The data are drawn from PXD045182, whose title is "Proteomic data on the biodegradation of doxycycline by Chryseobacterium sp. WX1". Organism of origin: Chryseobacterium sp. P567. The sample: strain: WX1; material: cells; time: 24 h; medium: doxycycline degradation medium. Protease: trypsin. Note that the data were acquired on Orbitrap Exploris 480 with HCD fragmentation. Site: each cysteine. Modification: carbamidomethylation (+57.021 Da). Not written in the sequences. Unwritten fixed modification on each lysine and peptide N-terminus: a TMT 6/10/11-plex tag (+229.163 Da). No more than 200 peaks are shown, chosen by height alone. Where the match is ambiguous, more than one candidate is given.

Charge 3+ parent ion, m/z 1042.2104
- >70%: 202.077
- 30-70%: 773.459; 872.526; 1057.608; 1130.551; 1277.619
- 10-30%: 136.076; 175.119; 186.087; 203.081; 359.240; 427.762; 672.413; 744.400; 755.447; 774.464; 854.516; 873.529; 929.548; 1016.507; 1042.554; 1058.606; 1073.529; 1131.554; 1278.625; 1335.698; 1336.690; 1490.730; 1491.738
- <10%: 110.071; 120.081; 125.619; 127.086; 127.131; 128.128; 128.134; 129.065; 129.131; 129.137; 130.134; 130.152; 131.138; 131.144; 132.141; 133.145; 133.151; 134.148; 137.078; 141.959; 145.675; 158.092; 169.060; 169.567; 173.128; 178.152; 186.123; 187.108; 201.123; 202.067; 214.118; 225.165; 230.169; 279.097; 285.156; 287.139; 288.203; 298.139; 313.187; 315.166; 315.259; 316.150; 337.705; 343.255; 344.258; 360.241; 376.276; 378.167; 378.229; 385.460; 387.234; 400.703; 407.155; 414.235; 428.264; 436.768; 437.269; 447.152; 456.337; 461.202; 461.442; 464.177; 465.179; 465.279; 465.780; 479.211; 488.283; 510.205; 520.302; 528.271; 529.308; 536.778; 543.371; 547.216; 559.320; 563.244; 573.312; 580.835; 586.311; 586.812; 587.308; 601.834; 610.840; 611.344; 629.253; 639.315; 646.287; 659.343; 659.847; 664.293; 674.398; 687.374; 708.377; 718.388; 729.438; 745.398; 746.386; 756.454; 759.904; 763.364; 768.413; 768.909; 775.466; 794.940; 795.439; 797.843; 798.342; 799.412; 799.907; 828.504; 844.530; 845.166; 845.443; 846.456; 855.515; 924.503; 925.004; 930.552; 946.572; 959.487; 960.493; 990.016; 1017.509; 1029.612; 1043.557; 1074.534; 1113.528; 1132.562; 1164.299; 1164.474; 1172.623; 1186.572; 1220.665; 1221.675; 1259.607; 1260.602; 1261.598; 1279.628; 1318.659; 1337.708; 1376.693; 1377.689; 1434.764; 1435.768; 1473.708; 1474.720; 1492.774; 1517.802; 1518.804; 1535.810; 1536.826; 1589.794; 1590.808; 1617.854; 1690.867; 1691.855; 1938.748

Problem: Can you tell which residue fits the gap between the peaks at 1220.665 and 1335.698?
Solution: The residue mass of aspartate (D) is 115.027, which matches the gap of 115.033.

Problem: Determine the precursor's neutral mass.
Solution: First m/z − 1.00728, then × 3: 3123.609 Da.

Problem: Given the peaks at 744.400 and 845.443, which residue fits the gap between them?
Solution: The gap amounts to 101.043; the matching residue is threonine (T) at residue mass 101.048.

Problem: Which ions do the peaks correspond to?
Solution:
mz,ion
120.081,imm. F
127.131,reporter ion
128.128,reporter ion
128.134,reporter ion
129.131,reporter ion
129.137,reporter ion
130.134,reporter ion
131.138,reporter ion
131.144,reporter ion
136.076,imm. Y
137.078,imm. Y M+1
158.092,y1-17
173.128,int(LS-28)
175.119,y1
186.087,int(GQ)
186.123,int(VN-28)
201.123,int(LS)
214.118,int(VN)
230.169,tag ion
279.097,int(YD)
285.156,int(VGQ)
288.203,y2
298.139,int(DVT-18)
313.187,int(VNV)
315.166,int(TVN)
315.259,a1
316.150,int(DVT)
343.255,b1
344.258,b1 M+1
359.240,y3
360.241,y3 M+1
378.167,int(YDV)
407.155,int(QYD)
414.235,int(VTVN)
456.337,b2
464.177,int(GQYD)
465.179,int(GQYD) M+1
479.211,int(YDVT)
488.283,y4
543.371,b3
559.320,y5
639.315,y13^2
672.413,b4
687.374,y6
744.400,y7
745.398,y7 M+1
755.447,b5-18
756.454,b5-18 M+1
773.459,b5
774.464,b5 M+1
775.466,b5 M+2
844.530,a6
845.443,y8
854.516,b6-18
855.515,b6-18 M+1
872.526,b6
873.529,b6 M+1
929.548,b7
930.552,b7 M+1
959.487,y9
960.493,y9 M+1
1016.507,y10
1017.509,y10 M+1
1029.612,a8
1057.608,b8
1058.606,b8 M+1
1073.529,y11
1074.534,y11 M+1
1113.528,y12-17
1130.551,y12
1131.554,y12 M+1
1132.562,y12 M+2
1220.665,b9
1221.675,b9 M+1
1259.607,y13-18
1260.602,y13-17
1261.598,y13-17 M+1
1277.619,y13
1278.625,y13 M+1
1279.628,y13 M+2
1318.659,b10-17
1335.698,b10
1336.690,b10 M+1
1376.693,y14
1377.689,y14 M+1
1434.764,b11
1435.768,b11 M+1
1473.708,y15-17
1474.720,y15-17 M+1
1490.730,y15
1491.738,y15 M+1
1517.802,b12-18
1518.804,b12-18 M+1
1535.810,b12
1536.826,b12 M+1
1589.794,y16
1590.808,y16 M+1
1617.854,b13-17

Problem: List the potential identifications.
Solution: ILSETVGQYDVTVNVFGGGNTGQAEAIR
How sure: 99%

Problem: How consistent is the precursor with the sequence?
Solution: m/z (calc) = 1042.2086; error = +1.7 ppm.

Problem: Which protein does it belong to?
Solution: Small ribosomal subunit protein uS9 (rpsI, A0A1Z3W564, Chryseobacterium indologenes), residues 51 to 78 (not unique: other genes encoding it, 1).

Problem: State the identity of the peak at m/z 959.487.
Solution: m/z 959.487 is labelled y9, which refers to the last 9 residues (NTGQAEAIR), charge 1+.

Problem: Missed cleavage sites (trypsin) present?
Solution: None.